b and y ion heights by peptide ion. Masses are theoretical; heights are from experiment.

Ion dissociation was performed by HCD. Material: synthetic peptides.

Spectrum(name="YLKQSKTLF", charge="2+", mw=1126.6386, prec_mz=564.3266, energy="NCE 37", peaks=[(166.0863, 100, "y1"), (851.4985, 90, "y7"), (426.2529, 40, "y7^2+"), (277.1547, 39, "b2"), (533.3082, 37, "b4"), (595.3450, 36, "y5"), (425.2451, 26, "b7^2+"), (723.4036, 25, "y6"), (279.1703, 23, "y2"), (849.4828, 23, "b7"), (508.3130, 17, "y4"), (482.7949, 14, "y8^2+"), (620.3402, 14, "b5"), (748.4352, 9, "b6")])

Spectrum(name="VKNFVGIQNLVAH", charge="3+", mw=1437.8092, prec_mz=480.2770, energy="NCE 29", peaks=[(227.1139, 100, "y2"), (156.0768, 89, "y1"), (326.1823, 61, "y3"), (553.3093, 54, "y5"), (645.3719, 45, "b6"), (681.3679, 26, "y6"), (439.2664, 25, "y4"), (758.4559, 15, "b7"), (341.1876, 14, "y6^2+"), (489.2820, 14, "b4"), (228.1707, 11, "b2"), (588.3504, 11, "b5"), (851.4734, 9, "y8"), (342.2136, 6, "b3"), (670.3777, 4, "y12^2+"), (220.1368, 3, "y4^2+"), (379.7316, 3, "b7^2+"), (397.7296, 3, "y7^2+"), (886.5145, 3, "b8"), (1000.5574, 3, "b9"), (277.1583, 2, "y5^2+"), (323.1896, 2, "b6^2+"), (500.7823, 2, "b9^2+"), (794.4519, 2, "y7"), (443.7609, 1, "b8^2+"), (475.7745, 1, "y9^2+"), (950.5418, 1, "y9")])

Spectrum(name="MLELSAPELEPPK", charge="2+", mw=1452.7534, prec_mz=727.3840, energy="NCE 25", peaks=[(967.5095, 100, "y9"), (809.4404, 93, "y7"), (374.1744, 70, "b3"), (341.2183, 65, "y3"), (245.1318, 54, "b2"), (1209.6361, 50, "y11"), (1080.5935, 48, "y10"), (880.4775, 44, "y8"), (487.2585, 16, "b4"), (574.2905, 9, "b5"), (645.3276, 9, "b6"), (244.1656, 5, "y2"), (405.2238, 5, "y7^2+"), (470.2609, 5, "y4"), (605.3217, 5, "y11^2+"), (1113.5497, 5, "b10"), (1322.7202, 4, "y12"), (583.3450, 3, "y5"), (661.8638, 3, "y12^2+"), (540.8004, 2, "y10^2+"), (712.3876, 2, "y6"), (440.7424, 1, "y8^2+"), (984.5070, 1, "b9")])

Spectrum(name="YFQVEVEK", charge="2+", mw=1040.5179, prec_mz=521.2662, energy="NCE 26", peaks=[(731.3934, 100, "y6"), (147.1128, 38, "y1"), (878.4618, 38, "y7"), (603.3348, 35, "y5"), (311.1390, 33, "b2"), (504.2664, 15, "y4"), (439.1976, 10, "b3"), (375.2238, 8, "y3"), (439.7346, 7, "y7^2+"), (538.2660, 5, "b4")])